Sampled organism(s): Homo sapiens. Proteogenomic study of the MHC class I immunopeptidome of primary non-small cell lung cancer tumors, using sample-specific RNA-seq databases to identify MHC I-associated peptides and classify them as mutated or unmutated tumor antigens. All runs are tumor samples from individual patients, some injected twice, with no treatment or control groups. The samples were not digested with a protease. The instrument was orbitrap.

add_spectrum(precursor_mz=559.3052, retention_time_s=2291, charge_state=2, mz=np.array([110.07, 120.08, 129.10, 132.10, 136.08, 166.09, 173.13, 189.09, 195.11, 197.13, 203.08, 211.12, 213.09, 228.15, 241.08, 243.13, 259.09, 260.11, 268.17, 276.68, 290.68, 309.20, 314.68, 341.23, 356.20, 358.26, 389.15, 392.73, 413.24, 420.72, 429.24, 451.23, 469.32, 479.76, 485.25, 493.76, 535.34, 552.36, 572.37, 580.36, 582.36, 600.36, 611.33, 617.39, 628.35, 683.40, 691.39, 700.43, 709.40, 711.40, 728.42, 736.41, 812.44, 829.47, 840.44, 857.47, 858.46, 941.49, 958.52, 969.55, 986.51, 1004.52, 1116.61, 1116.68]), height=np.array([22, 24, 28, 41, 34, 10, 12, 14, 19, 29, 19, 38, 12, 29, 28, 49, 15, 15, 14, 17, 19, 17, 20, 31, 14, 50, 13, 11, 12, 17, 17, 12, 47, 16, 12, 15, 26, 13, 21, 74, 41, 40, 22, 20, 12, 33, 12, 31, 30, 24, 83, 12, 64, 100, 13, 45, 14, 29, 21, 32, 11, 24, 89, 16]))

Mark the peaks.
132.10 (y1 +L); 228.15 (b2 +AR); 341.23 (b3 +L); 469.32 (b4 +K); 600.36 (b5 +M); 728.42 (b6 +Q); 857.47 (b7 +E); 429.24 (b7^2); 986.51 (b8 +E); 493.76 (b8^2); 243.13 (y2-H2O); 211.12 (b2-NH3); 582.36 (b5-H2O); 711.40 (b6-NH3); 356.20 (b6-NH3^2); 840.44 (b7-NH3); 420.72 (b7-NH3^2); 485.25 (b8-NH3^2); 572.37 (a5); 700.43 (a6); 829.47 (a7); 958.52 (a8); 389.15 (int MQE)

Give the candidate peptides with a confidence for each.
ARLKMQEEL
Probability: 99%

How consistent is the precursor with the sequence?
theoretical_mz=559.3053; error=-0.3 ppm.